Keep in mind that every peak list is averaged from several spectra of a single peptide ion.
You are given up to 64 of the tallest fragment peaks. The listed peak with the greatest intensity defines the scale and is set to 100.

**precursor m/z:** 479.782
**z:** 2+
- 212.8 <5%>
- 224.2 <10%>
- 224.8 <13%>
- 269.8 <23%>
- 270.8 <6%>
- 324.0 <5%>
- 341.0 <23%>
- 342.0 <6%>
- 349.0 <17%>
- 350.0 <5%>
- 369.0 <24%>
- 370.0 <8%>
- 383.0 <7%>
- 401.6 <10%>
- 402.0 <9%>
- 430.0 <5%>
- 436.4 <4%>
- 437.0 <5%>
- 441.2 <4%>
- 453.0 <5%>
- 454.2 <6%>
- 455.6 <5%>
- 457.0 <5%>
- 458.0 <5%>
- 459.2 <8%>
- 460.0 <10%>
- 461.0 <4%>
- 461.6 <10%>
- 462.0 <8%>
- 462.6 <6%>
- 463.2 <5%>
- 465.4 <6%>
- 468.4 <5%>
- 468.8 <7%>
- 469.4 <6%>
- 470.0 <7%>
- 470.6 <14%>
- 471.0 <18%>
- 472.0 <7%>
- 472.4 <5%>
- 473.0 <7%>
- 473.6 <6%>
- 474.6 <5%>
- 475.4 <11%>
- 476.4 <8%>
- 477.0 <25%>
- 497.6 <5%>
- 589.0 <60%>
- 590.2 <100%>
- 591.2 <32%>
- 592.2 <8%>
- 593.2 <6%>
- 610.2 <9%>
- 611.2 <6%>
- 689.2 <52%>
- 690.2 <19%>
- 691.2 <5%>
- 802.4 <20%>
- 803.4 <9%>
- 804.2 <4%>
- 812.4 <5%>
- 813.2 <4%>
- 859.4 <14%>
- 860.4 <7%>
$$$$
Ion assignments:
y_3 +SDK	349.0
y_4 +Q	477.0
y_5 +I	590.2
y_6 +V	689.2
y_7 +L	802.4
y_7^2	401.6
y_8 +G	859.4
b_3 +VGL	269.8
b_4 +V	369.0
b_6 +IQ	610.2
b_8 +SD	812.4
y_4-17	460.0
prec-18^2	470.6
b_4 iso1	370.0
y_4-17 iso1	461.0
y_5 iso1	591.2
y_6 iso1	690.2
y_7 iso1	803.4
y_8 iso1	860.4
Match: VGLVIQSDK
Probability correct: 99%
Modified residues: none; Formula: C42H75N11O14; Monoisotopic mass: 957.5495 Da; Intensity explained: 53%; Bonds covered: 7 of 8; Residues the ladder does not order: S7-D8

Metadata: Organism of origin: Danio rerio. The fragments were produced by CID. Expect fragment mass errors of up to 0.5 m/z.